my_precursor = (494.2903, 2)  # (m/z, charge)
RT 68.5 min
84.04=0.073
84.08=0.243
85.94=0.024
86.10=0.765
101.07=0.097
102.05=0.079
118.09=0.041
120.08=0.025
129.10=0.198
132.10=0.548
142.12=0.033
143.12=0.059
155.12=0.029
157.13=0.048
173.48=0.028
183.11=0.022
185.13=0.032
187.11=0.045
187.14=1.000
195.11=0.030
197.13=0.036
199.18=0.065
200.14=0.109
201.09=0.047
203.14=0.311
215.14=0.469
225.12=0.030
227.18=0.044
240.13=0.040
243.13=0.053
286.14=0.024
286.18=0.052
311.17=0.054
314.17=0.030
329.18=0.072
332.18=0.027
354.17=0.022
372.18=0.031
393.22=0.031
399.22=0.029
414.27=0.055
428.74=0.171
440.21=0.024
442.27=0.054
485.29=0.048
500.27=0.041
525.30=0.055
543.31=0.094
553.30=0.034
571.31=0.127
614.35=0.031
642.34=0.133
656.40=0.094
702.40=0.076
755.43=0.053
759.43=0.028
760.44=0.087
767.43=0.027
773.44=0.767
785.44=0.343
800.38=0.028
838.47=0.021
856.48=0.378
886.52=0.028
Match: LTAKELEAL (confidence 85%); alternatively TLAKELEAL (confidence 15%)
Formula: C44H78N10O15; Precursor mass error: +1.2 ppm; Share of listed intensity explained: 82%; Cleavages seen: 7 of 8; Source protein: Neudesin (NENF, Q9UMX5); Position in protein: 117-125; Species: Homo sapiens; Observed mass: 986.566 Da
Fragment matches under the best match:
* 84.04 = immonium E-H2O
* 84.08 = immonium K-NH3
* 86.10 = immonium L/I
* 102.05 = immonium E
* 132.10 = y1
* 185.13 = y2-H2O
* 187.14 = a2
* 197.13 = b2-H2O
* 200.14 = internal AK
* 201.09 = internal EA
* 203.14 = y2
* 215.14 = b2
* 225.12 = internal EL-H2O
* 243.13 = internal EL
* 286.18 = b3
* 311.17 = internal AKE-H2O
* 314.17 = y3-H2O
* 329.18 = internal AKE
* 332.18 = y3
* 354.17 = internal ELE-H2O
* 372.18 = internal ELE
* 393.22 = b7²⁺
* 414.27 = b4
* 428.74 = b8²⁺
* 442.27 = internal AKEL
* 485.29 = precursor-H2O²⁺
* 500.27 = internal KELE
* 525.30 = b5-H2O
* 543.31 = b5
* 656.40 = b6
* 702.40 = y6
* 755.43 = y7-H2O
* 767.43 = b7-H2O
* 773.44 = y7
* 785.44 = b7
* 838.47 = b8-H2O
* 856.48 = b8

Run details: The sample is from Homo sapiens. Experimental condition: run type: fraction series; strain: SK-N-MC expressing HLA-A*02:01; material: cells; health: Ewing sarcoma; treatment: interferon gamma; dose: 100 IU/mL; time: 24 h; extract: HLA class I peptides (bb7.2 immunoprecipitation); fraction: 6. The peptides under study were measured in the absence of a protease digestion step. Setup: Orbitrap Fusion, HCD.